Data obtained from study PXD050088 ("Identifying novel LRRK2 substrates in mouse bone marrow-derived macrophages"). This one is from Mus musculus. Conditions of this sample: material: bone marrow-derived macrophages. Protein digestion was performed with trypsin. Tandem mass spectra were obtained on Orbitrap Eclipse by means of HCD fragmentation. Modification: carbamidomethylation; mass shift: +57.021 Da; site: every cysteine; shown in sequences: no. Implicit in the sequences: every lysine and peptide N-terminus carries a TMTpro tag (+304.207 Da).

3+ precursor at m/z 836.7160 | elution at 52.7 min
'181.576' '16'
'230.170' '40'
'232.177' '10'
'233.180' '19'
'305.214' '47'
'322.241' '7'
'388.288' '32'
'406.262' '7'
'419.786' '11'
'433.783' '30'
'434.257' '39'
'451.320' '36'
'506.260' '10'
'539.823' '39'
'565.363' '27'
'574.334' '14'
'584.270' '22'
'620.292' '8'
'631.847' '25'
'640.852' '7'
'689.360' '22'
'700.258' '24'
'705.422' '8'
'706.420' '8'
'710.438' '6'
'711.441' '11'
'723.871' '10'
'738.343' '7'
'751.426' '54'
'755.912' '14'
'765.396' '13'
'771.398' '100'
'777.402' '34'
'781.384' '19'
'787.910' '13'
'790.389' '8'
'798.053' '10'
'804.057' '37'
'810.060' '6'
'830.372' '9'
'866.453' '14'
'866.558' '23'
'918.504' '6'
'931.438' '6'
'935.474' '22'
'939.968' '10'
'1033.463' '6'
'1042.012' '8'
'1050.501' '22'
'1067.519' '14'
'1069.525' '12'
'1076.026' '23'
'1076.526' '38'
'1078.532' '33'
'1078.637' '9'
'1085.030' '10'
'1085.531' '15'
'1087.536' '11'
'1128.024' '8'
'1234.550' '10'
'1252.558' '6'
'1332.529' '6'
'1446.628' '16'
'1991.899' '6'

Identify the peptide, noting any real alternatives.
EKPDS(+79.97)DDS(+79.97)DGENK
Conf.: confident, 99%

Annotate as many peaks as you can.
305.21 cleaved tag; 406.26 a1; 433.78 b2(2+); 434.26 b1; 451.32 y1; 539.82 b4(2+); 565.36 y2; 574.33 b5-H3PO4(2+); 631.85 b6-H3PO4(2+); 689.36 b7-H3PO4(2+); 738.34 b7(2+); 751.43 y4; 804.06 p-H3PO4(3+); 830.37 b9-H3PO4(2+); 866.45 y5; 866.56 b2; 935.47 y6-H3PO4; 1050.50 y7-H3PO4; 1078.64 b4; 1332.53 y9-H3PO4

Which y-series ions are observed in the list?
y1, y2, y4 and y5.

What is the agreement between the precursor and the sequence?
With a calculated m/z of 836.7169, the error comes to -1.0 ppm.